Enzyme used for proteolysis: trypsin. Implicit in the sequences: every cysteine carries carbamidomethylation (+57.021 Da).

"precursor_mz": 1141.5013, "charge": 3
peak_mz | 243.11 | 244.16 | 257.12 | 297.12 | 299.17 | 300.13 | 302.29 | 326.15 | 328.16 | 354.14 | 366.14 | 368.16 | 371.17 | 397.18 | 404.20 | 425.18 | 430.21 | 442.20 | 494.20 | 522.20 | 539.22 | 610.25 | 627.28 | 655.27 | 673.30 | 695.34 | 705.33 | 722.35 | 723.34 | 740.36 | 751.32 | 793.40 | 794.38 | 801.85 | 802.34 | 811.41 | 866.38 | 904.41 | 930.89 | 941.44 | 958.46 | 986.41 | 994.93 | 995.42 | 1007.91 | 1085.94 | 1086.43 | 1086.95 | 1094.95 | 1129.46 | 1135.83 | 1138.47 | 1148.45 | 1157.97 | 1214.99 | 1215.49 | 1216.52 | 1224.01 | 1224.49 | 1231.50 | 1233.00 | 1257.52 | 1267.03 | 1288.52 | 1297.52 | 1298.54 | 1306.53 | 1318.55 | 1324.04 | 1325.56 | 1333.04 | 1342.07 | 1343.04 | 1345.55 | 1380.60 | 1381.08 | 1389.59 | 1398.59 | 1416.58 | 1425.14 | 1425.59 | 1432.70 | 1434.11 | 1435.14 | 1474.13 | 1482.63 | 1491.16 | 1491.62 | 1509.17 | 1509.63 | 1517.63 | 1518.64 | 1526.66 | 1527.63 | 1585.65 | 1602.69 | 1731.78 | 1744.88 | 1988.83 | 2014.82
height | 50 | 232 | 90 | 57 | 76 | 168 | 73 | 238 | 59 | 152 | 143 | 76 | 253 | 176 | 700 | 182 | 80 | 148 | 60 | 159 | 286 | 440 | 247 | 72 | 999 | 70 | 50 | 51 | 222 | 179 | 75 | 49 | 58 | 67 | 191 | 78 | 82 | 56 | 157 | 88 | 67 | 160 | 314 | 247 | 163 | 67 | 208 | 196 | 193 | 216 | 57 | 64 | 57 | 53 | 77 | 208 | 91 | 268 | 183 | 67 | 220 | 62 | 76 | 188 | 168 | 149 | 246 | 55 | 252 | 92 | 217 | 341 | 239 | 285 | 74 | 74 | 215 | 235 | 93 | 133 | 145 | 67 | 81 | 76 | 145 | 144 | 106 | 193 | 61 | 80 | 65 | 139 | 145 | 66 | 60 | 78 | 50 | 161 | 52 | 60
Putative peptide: GGGQAANALAFGNSW[+31.9898]QEETRPGCGATEPGDCPK, fairly confident, 85%; other, doubtful, 15%
Elemental formula: C140H212N44O53S2; Monoisotopic mass: 3421.4688 Da; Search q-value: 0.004; Source protein: IgGFc-binding protein (FCGBP, Q9Y6R7); Species: Homo sapiens
Labelled peaks: 243.11 -> int GGQ, 244.16 -> y2, 257.12 -> int GQA, 299.17 -> int NAL, 300.13 -> b4, 328.16 -> int GQAA, 354.14 -> b5-17, 371.17 -> b5, 404.20 -> y3, 425.18 -> b6-17, 442.20 -> b6, 539.22 -> b7-17, 610.25 -> b8-17, 627.28 -> b8, 673.30 -> y6, 722.35 -> b9-18, 723.34 -> b9-17, 740.36 -> b9, 751.32 -> y14^2, 793.40 -> b10-18, 794.38 -> b10-17, 801.85 -> y15^2, 802.34 -> y7, 811.41 -> b10, 866.38 -> y16^2, 930.89 -> y17^2, 941.44 -> b11-17, 958.46 -> b11, 986.41 -> y18-17^2, 994.93 -> y18^2, 1094.95 -> y19-18^2, 1135.83 -> p-17^3, 1138.47 -> y20-18^2, 1216.52 -> b24-17^2, 1224.01 -> y22-18^2, 1224.49 -> y22-17^2, 1233.00 -> y22^2, 1297.52 -> y23-18^2, 1306.53 -> y23^2, 1333.04 -> y24-18^2, 1342.07 -> y24^2, 1345.55 -> y13, 1389.59 -> y25-18^2, 1398.59 -> y25^2, 1425.14 -> y26-18^2, 1425.59 -> y26-17^2, 1434.11 -> y26^2, 1482.63 -> y27-17^2, 1491.16 -> y27^2, 1517.63 -> y28-18^2, 1526.66 -> y28^2, 1585.65 -> y15-17, 1602.69 -> y15, 1988.83 -> y18